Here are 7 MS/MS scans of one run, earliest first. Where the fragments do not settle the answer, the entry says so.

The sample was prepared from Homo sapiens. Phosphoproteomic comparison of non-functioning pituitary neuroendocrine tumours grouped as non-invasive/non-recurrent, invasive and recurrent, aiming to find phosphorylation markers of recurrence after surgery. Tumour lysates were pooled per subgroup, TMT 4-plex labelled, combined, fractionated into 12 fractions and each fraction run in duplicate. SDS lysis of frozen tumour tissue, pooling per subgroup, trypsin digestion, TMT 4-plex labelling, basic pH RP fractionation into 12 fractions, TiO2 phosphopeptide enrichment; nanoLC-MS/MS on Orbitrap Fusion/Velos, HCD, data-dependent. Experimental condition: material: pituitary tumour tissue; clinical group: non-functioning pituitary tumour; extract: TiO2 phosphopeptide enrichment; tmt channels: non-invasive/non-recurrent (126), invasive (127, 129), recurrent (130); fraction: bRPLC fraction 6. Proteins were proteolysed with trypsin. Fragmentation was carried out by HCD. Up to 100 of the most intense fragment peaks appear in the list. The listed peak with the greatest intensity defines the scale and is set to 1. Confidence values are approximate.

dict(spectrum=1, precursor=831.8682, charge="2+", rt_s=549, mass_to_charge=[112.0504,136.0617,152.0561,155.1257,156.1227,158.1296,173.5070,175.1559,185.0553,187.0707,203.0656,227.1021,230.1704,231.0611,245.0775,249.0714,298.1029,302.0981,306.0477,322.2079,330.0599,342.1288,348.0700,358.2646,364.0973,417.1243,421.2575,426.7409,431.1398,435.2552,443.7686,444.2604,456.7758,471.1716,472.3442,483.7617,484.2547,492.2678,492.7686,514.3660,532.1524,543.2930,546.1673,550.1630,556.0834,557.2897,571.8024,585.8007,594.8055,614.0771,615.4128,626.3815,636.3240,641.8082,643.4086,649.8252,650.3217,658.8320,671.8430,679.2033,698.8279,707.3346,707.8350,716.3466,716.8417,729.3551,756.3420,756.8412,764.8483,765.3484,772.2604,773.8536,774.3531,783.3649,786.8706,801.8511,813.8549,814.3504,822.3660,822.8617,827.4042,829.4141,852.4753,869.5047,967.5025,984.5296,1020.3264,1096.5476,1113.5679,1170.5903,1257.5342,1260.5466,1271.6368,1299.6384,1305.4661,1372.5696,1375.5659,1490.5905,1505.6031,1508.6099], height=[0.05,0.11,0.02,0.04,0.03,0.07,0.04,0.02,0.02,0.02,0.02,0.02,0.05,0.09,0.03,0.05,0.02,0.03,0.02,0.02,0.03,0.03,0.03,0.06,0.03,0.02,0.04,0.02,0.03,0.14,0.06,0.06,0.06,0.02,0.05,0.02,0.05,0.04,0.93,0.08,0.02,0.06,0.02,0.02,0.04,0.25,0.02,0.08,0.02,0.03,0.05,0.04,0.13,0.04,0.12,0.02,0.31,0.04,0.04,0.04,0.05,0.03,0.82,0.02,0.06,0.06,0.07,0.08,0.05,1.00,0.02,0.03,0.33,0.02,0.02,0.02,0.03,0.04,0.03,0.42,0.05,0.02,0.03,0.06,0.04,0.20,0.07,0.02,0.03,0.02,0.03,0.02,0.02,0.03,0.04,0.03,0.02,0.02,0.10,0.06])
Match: (+229.16)-KREPEDEGEDDD
Match confidence: 98%
Other possibilities: n/a
Modifications: a TMT 6/10/11-plex tag on the N-terminus
Calculated monoisotopic mass: 1661.7219 Da
Bond coverage: 10 of 11
Order not shown by the fragments: P4-E5
Assigned peaks: internal EG = 187.0707, internal EP = 227.1021, cleaved tag = 230.1704, y2-H2O = 231.0611, internal ED = 245.0775, y2 = 249.0714, internal DEG = 302.0981, internal PED = 342.1288, b1 = 358.2646, y3 = 364.0973, internal GEDD = 417.1243, internal EDEG = 431.1398, internal EPED = 471.1716, b6-H2O++ = 483.7617, b6-NH3++ = 484.2547, b6++ = 492.7686, b2 = 514.3660, y5-H2O = 532.1524, y5 = 550.1630, b7++ = 557.2897, b8++ = 585.8007, a3 = 615.4128, b3-NH3 = 626.3815, b9-NH3++ = 641.8082, b3 = 643.4086, b9++ = 650.3217, y6 = 679.2033, b10-H2O++ = 698.8279, b10++ = 707.8350, b11-H2O++ = 756.3420, b11-NH3++ = 756.8412, b11++ = 765.3484, precursor-H2O++ = 822.8617, b5-NH3 = 852.4753, b5 = 869.5047, b6-NH3 = 967.5025, b6 = 984.5296, y9 = 1020.3264, b7-NH3 = 1096.5476, b7 = 1113.5679, b8 = 1170.5903, a9 = 1271.6368, b9 = 1299.6384, y11 = 1305.4661

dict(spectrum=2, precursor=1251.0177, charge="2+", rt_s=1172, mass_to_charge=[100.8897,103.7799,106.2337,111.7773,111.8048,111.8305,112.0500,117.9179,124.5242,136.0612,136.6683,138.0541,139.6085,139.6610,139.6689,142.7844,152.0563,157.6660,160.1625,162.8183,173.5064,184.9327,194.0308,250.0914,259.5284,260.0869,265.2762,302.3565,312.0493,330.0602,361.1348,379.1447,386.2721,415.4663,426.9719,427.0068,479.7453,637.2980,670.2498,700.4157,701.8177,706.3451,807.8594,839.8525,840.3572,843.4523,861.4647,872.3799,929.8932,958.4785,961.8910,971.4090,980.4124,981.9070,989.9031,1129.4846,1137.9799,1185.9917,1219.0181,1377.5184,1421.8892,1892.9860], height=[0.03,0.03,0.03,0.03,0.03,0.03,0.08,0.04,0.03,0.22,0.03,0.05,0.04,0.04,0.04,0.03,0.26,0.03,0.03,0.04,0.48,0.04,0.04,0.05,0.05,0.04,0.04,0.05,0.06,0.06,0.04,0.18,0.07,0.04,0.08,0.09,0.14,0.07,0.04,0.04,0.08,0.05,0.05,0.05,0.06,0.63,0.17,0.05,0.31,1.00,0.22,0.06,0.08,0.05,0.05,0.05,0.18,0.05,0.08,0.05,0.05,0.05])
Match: (+229.16)-RSGPTDDGEEEM(+15.99)EEDTVTN(+0.98)GS
Match confidence: 60%
Other possibilities: n/a
Assigned peaks: y3-H2O = 260.0869, y4-H2O = 361.1348, y4 = 379.1447, b1 = 386.2721, b10++ = 637.2980, b11++ = 701.8177, b13++ = 839.8525, b13++ 13C = 840.3572, b6 = 843.4523, b7 = 958.4785, b15++ = 961.8910, precursor-CH4SO++ = 1219.0181

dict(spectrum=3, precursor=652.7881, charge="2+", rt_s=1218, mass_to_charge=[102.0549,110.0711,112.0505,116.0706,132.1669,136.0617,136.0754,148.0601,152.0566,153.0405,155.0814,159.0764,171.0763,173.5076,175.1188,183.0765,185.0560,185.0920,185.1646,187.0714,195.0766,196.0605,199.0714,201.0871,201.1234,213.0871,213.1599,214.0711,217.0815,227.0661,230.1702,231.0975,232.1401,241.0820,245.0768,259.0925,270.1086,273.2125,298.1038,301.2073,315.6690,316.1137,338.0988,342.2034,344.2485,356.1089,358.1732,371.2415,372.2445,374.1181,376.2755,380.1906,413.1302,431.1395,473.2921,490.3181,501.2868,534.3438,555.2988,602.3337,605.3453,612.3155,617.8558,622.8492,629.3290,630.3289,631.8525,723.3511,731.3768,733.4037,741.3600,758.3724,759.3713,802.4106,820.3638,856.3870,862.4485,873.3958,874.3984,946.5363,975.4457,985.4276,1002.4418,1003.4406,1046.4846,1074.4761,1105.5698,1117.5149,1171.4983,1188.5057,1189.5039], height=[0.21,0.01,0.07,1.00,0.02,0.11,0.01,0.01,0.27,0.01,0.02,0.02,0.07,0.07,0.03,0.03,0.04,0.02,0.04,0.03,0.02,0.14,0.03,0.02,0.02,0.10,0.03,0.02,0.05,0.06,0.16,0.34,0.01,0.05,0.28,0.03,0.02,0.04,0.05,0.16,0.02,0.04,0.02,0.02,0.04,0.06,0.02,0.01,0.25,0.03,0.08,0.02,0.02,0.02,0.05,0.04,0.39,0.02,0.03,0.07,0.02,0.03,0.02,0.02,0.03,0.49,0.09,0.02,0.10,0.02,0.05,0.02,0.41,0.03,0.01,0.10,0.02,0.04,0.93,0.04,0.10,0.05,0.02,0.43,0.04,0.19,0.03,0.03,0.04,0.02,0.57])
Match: (+229.16)-AAEEEDEADP
Match confidence: 99%
Other possibilities: n/a
Modifications: a TMT 6/10/11-plex tag on the N-terminus
Calculated monoisotopic mass: 1303.5619 Da
Bond coverage: 9 of 9
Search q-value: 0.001
Order not shown by the fragments: none
Assigned peaks: immonium E = 102.0549, y1 = 116.0706, internal AD-CO = 159.0764, internal AE-H2O = 183.0765, internal AD = 187.0714, internal AE = 201.0871, y2-H2O = 213.0871, internal ED-CO = 217.0815, internal ED-H2O = 227.0661, cleaved tag = 230.1702, y2 = 231.0975, internal EE-H2O = 241.0820, internal ED = 245.0768, internal EE = 259.0925, a1 = 273.2125, internal DEA-H2O = 298.1038, b1 = 301.2073, internal DEA = 316.1137, a2 = 344.2485, internal EED-H2O = 356.1089, b2 = 372.2445, internal EED = 374.1181, internal DEAD = 431.1395, a3 = 473.2921, b3 = 501.2868, a4 = 602.3337, b4-H2O = 612.3155, b4 = 630.3289, a5 = 731.3768, b5-H2O = 741.3600, b5 = 759.3713, b6-H2O = 856.3870, b6 = 874.3984, a7 = 975.4457, b7-H2O = 985.4276, b7 = 1003.4406, a8 = 1046.4846, b8 = 1074.4761, b9-H2O = 1171.4983, b9 = 1189.5039

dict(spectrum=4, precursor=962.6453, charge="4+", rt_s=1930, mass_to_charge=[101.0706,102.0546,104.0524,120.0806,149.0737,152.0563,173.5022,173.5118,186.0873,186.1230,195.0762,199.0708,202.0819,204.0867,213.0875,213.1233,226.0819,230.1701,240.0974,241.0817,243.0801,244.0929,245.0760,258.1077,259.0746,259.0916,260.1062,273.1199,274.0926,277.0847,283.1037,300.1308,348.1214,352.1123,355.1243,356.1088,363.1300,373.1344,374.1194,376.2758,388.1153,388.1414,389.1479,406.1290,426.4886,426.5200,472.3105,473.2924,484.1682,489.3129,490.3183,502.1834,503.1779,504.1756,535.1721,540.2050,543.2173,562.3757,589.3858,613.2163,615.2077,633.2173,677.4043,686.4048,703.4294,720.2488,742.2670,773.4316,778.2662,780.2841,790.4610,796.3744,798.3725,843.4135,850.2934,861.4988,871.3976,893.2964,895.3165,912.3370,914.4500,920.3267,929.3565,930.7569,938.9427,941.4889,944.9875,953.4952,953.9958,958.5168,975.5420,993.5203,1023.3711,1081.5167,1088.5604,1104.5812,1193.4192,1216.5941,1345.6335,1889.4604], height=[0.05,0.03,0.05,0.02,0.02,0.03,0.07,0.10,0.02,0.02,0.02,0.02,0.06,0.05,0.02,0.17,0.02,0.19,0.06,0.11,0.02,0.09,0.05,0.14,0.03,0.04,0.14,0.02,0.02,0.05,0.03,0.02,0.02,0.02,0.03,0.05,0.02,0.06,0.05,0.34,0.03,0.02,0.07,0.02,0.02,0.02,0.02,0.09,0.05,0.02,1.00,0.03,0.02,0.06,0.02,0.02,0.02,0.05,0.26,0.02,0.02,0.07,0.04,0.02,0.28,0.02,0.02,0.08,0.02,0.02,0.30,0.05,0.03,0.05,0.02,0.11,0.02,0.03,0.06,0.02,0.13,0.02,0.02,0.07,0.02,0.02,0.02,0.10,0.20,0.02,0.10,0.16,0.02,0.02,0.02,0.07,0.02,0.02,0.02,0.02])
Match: MQEDEFDQGNQEQEDNSNAEM(+15.99)EEENASNVNK(+229.16)
Match confidence: 99%
Other possibilities: n/a
Modifications: oxidation on M21 and a TMT 6/10/11-plex tag on K31
Calculated monoisotopic mass: 3846.5544 Da
Bond coverage: 15 of 30
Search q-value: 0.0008
Order not shown by the fragments: M1-Q2, G9-E23
Assigned peaks: immonium Q = 101.0706, immonium E = 102.0546, immonium M = 104.0524, immonium F = 120.0806, internal QG = 186.0873, internal NS = 202.0819, cleaved tag = 230.1701, internal QE-H2O = 240.0974, internal EE-H2O = 241.0817, b2-NH3 = 243.0801, internal DQ = 244.0929, internal ED = 245.0760, internal QE = 258.1077, internal EM(+15.99)-H2O = 259.0746, internal EE = 259.0916, b2 = 260.1062, internal SNA = 273.1199, internal EM(+15.99) = 277.0847, internal QGN = 300.1308, internal AEM(+15.99) = 348.1214, internal QED-H2O = 355.1243, internal EDE-H2O = 356.1088, internal QED = 373.1344, internal EDE = 374.1194, y1 = 376.2758, internal EM(+15.99)E-H2O = 388.1153, b3 = 389.1479, internal EM(+15.99)E = 406.1290, y2-H2O = 472.3105, y2-NH3 = 473.2924, y2 = 490.3183, b4 = 504.1756, internal EM(+15.99)EE = 535.1721, y3 = 589.3858, b5-H2O = 615.2077, b5 = 633.2173, y4-NH3 = 686.4048, y4 = 703.4294, y5-NH3 = 773.4316, b6 = 780.2841, y5 = 790.4610, y6 = 861.4988, b7 = 895.3165, y7-NH3 = 958.5168, y7 = 975.5420, b8 = 1023.3711, y8 = 1104.5812, y9-NH3 = 1216.5941, y10-NH3 = 1345.6335

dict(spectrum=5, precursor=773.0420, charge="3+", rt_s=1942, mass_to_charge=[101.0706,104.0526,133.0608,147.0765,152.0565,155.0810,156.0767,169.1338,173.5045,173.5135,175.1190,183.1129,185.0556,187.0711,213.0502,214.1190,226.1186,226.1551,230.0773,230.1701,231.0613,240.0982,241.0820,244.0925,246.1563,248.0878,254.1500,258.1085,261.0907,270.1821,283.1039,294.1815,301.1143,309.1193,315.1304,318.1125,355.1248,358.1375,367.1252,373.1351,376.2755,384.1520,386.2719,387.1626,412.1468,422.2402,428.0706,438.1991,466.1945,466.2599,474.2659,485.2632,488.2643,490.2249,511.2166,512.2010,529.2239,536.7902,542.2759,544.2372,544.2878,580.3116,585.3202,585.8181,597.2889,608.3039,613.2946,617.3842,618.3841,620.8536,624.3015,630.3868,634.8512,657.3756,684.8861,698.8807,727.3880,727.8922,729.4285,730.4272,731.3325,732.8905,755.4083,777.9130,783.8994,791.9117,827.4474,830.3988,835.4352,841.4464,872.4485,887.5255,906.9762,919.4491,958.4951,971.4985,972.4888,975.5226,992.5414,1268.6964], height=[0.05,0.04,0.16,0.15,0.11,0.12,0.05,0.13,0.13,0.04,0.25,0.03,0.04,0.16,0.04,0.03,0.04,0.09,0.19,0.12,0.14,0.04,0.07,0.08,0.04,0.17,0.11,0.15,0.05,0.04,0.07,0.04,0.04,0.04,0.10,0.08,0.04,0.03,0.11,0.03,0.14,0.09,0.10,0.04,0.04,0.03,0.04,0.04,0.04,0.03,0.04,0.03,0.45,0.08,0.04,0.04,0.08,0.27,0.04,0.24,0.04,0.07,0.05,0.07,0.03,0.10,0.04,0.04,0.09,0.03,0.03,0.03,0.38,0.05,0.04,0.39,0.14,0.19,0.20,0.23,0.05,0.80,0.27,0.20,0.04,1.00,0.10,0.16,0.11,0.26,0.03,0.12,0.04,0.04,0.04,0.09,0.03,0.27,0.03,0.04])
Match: (+229.16)-RPQYSNPPVQGEVMEGADN
Match confidence: 99%
Other possibilities: n/a
Modifications: a TMT 6/10/11-plex tag on the N-terminus
Calculated monoisotopic mass: 2316.1007 Da
Bond coverage: 11 of 18
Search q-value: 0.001
Order not shown by the fragments: P2-N6, M14-A17
Assigned peaks: immonium Q = 101.0706, immonium M = 104.0526, y1 = 133.0608, y2-H2O = 230.0773, cleaved tag = 230.1701, y2-NH3 = 231.0613, internal EGA-H2O = 240.0982, internal GAD = 244.0925, y2 = 248.0878, internal EGA = 258.1085, internal PPV = 294.1815, y3-H2O = 301.1143, internal QGE = 315.1304, internal MEG = 318.1125, y4-H2O = 358.1375, internal EGAD = 373.1351, b1 = 386.2719, b5-H2O++ = 422.2402, b6++ = 488.2643, b7++ = 536.7902, b8++ = 585.3202, internal PPVQGE = 608.3039, b9++ = 634.8512, b10++ = 698.8807, b11++ = 727.3880, b11++ 13C = 727.8922, b12++ = 791.9117, b13++ = 841.4464, b6-NH3 = 958.4951, b6 = 975.5226, b9 = 1268.6964

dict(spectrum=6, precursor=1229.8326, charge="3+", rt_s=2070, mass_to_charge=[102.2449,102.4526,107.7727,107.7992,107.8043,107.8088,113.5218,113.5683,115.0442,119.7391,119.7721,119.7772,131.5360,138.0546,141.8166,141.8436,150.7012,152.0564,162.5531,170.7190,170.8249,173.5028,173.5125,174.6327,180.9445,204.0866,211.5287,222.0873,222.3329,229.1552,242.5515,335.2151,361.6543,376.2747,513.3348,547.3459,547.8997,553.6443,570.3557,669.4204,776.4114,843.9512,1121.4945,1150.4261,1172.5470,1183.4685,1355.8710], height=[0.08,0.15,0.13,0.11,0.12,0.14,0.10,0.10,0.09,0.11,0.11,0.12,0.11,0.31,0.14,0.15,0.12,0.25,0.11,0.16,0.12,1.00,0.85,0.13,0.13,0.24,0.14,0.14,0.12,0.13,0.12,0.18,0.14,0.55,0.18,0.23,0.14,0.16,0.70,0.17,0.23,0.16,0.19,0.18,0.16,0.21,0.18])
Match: (+229.16)-GFINDDDDEDEGEEDEGSDSGDSEDDVGHK(+229.16) selected as M+1
Match confidence: 60%
Other possibilities: n/a
Assigned peaks: y4++ = 335.2151, y1 = 376.2747, y2 = 513.3348, b3 = 547.3459, y3 = 570.3557, y4 = 669.4204, b5 = 776.4114, b8 = 1121.4945

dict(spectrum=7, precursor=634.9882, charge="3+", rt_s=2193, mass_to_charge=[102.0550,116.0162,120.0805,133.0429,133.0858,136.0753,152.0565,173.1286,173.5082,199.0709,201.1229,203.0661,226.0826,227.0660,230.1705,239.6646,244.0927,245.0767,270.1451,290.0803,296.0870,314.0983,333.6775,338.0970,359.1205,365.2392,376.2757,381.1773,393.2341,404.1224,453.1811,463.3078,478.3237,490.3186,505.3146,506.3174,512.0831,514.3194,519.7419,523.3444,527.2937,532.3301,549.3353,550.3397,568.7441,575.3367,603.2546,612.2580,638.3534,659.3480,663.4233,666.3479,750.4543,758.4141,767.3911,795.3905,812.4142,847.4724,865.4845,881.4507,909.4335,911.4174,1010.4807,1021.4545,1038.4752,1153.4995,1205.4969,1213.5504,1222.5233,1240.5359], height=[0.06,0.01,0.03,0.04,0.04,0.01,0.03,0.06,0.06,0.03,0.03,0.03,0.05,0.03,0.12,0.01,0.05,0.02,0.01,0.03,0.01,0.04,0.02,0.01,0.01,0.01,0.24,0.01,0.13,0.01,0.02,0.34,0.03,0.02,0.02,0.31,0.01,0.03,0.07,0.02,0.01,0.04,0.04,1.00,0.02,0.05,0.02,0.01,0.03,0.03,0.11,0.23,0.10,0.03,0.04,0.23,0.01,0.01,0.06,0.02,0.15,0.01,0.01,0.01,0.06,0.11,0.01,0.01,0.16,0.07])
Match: (+229.16)-YIC(+57.02)ENQ(+0.98)DSISSK(+229.16)
Match confidence: 98%
Other possibilities: n/a
Modifications: a TMT 6/10/11-plex tag on the N-terminus, carbamidomethylation on C3, deamidation on Q6 and a TMT 6/10/11-plex tag on K12
Calculated monoisotopic mass: 1901.9446 Da
Bond coverage: 11 of 11
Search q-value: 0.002
Order not shown by the fragments: none
Assigned peaks: immonium E = 102.0550, immonium C(cam) = 133.0429, immonium Y = 136.0753, internal SI-CO = 173.1286, internal SI = 201.1229, internal DS = 203.0661, internal EN-H2O = 226.0826, cleaved tag = 230.1705, internal EN = 244.0927, internal Q(+0.98)D = 245.0767, internal C(+57.02)E = 290.0803, internal NQ(+0.98)D = 359.1205, a1 = 365.2392, y1 = 376.2757, b1 = 393.2341, internal C(+57.02)EN = 404.1224, y2 = 463.3078, a2 = 478.3237, b2 = 506.3174, y3-H2O = 532.3301, y3 = 550.3397, a3 = 638.3534, y4 = 663.4233, b3 = 666.3479, y5 = 750.4543, a4 = 767.3911, b4 = 795.3905, y6-H2O = 847.4724, y6 = 865.4845, b5 = 909.4335, a6 = 1010.4807, b6-NH3 = 1021.4545, b6 = 1038.4752, b7 = 1153.4995, b8-H2O = 1222.5233, b8 = 1240.5359